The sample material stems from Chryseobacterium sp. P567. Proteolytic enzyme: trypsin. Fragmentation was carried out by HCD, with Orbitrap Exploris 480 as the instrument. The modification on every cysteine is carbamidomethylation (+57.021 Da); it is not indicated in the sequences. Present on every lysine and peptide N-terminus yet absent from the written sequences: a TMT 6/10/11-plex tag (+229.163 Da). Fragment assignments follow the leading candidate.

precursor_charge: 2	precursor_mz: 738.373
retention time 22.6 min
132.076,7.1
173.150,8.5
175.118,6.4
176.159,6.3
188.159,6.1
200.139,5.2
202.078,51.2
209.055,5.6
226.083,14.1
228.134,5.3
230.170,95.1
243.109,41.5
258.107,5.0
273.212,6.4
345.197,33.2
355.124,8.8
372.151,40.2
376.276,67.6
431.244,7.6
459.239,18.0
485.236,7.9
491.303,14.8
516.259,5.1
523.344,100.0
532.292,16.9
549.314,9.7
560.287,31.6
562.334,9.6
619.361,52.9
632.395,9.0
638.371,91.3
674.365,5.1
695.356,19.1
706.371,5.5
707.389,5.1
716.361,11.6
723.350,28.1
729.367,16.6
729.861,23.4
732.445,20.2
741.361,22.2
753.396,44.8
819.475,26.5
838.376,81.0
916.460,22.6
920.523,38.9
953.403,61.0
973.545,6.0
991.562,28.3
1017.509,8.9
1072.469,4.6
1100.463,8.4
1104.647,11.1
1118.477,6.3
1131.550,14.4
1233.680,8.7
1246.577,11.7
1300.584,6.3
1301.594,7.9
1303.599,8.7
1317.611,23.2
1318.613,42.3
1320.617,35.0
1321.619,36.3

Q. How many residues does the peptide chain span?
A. Number of residues: 8.

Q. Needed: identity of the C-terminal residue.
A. K = lysine.

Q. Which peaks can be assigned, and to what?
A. 376.276: y(1) +K, 523.344: y(2) +F, 638.371: y(3) +D, 753.396: y(4) +N[Deamidated], 916.460: y(5) +Y, 1017.509: y(6) +T, 1131.550: y(7) +N, 345.197: b(1) +D, 459.239: b(2) +N, 560.287: b(3) +T, 723.350: b(4) +Y, 838.376: b(5) +N[Deamidated], 953.403: b(6) +D, 1100.463: b(7) +F, 431.244: a(2), 532.292: a(3), 695.356: a(4), 729.367: p-H2O++, 729.861: p-NH3++, 230.170: tag ion

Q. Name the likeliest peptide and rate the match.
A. DNTYN[Deamidated]DFK
Assignment confidence: almost certain

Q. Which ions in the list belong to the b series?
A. b1, b2, b3, b4, b5, b6 and b7.

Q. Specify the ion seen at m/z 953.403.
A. The peak at m/z 953.403 is the ion b(6), which here means the first 6 residues (DNTYND), charge 1+.

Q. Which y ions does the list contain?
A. y1, y2, y3, y4, y5, y6 and y7.

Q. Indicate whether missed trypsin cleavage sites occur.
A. The peptide contains none.